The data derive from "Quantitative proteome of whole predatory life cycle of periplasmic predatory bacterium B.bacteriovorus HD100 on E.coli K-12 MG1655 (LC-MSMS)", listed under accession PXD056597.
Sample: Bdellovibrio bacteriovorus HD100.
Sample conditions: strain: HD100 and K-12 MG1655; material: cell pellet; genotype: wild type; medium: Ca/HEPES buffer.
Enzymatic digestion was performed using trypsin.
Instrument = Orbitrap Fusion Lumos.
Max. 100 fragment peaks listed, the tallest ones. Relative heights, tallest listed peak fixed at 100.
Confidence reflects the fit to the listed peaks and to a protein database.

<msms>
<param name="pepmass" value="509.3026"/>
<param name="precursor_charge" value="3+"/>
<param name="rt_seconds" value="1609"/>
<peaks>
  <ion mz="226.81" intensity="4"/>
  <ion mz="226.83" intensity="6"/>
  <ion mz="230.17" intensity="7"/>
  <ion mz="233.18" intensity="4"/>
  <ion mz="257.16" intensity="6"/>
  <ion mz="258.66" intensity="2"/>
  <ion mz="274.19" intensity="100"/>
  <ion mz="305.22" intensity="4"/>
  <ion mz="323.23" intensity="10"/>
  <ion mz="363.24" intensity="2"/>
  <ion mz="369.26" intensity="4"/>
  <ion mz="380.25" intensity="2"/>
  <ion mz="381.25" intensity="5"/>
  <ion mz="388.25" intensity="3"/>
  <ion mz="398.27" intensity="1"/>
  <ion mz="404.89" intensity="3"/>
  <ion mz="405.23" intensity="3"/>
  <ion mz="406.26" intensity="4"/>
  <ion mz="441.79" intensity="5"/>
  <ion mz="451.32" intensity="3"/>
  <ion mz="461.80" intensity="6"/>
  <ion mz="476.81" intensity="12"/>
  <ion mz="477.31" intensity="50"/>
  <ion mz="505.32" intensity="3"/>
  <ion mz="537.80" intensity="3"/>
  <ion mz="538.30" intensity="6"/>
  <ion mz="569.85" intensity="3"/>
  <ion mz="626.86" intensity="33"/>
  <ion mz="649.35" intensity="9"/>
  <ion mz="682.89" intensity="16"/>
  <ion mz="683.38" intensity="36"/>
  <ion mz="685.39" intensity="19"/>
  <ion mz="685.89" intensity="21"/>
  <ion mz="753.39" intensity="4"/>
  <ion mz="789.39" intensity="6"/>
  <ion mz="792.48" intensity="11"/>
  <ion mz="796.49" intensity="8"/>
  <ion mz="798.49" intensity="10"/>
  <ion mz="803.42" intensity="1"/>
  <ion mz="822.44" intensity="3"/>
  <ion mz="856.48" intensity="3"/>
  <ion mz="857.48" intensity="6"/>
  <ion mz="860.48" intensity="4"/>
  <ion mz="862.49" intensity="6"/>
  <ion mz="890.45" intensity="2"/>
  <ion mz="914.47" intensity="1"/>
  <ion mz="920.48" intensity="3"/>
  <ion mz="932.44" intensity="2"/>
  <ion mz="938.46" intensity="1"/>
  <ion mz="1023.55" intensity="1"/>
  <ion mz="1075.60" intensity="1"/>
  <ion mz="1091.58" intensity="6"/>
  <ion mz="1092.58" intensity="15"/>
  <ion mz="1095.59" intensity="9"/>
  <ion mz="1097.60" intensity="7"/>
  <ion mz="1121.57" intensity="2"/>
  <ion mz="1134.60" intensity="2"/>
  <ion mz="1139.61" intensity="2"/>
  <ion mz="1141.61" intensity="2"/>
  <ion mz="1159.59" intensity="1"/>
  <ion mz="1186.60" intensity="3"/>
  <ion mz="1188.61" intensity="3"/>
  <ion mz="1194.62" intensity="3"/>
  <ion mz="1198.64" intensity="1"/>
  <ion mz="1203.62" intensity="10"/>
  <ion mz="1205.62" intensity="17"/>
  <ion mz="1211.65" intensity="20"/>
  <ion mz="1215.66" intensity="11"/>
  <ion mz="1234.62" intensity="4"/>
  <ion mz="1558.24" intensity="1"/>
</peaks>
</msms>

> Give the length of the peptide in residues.
A total of 8 residues.

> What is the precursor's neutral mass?
Subtract 1.00728 from the m/z and multiply the result by 3: 1524.886 Da.

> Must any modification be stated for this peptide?
Yes, it is modified: a TMTpro tag on the N-terminus and a TMTpro tag on K1.

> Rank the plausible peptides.
[+304.2071]-K[+304.2071]GQSQDVR (very likely, 85%); or something else (long shot, 15%)

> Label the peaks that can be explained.
274.19  y2 +VR
789.39  y7
369.26  b1^2+ +[+304.2071]-K[+304.2071]
461.80  b3^2+ +GQ
505.32  b4^2+ +S
626.86  b6^2+ +QD
257.16  y2-NH3
305.22  tag ion

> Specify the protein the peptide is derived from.
mannose-1-phosphate guanylyltransferase (manC, Q6MJ44), residues 328 to 335.

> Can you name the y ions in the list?
y2 and y7.

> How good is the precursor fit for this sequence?
The expected m/z is 509.3029, making the error -0.6 ppm.